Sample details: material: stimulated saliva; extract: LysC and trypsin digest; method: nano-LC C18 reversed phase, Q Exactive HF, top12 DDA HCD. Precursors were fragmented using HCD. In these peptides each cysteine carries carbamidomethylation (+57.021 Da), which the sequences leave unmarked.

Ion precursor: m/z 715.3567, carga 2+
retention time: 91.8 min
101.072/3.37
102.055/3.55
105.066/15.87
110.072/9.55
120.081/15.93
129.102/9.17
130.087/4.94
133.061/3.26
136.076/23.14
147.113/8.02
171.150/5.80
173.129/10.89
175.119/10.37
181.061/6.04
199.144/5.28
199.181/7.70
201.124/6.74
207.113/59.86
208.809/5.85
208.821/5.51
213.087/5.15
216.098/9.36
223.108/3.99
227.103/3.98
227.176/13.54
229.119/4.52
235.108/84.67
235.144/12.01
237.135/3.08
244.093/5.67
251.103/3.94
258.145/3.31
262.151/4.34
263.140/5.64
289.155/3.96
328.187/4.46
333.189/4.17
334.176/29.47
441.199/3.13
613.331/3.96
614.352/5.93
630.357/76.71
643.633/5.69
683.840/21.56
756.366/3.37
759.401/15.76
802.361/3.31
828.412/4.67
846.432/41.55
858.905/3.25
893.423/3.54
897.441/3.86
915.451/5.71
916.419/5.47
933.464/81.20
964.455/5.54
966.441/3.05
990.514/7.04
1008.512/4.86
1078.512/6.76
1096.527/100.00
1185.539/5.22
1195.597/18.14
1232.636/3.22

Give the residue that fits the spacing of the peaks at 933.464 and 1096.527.
The gap is 163.063, which matches tyrosine (Y), residue mass 163.063.

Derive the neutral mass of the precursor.
Neutral mass: 1428.699 Da; formula: (m/z − 1.00728) × 2.

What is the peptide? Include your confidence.
SFVYSSEPSLASR (99%)

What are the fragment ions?
y1 175.119, y2 262.151, y3 333.189, y6 630.357, y7 759.401, y8 846.432, y9 933.464, y10 1096.527, y11 1195.597, b2 235.108, b3 334.176, y6-NH3 613.331, y9-H2O 915.451, y10-H2O 1078.512, a2 207.113, internal SL-CO 173.129, internal SL 201.124, internal YS-CO 223.108, internal EP 227.103, internal VY-CO 235.144, internal YS 251.103, internal VY 263.140, E immonium 102.055, F immonium 120.081, Y immonium 136.076

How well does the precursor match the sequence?
Calc. m/z 715.3515, error +7.2 ppm.

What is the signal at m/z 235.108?
The signal at m/z 235.108 corresponds to b2, namely the first 2 residues (SF), charge 1+.

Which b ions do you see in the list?
b2 and b3.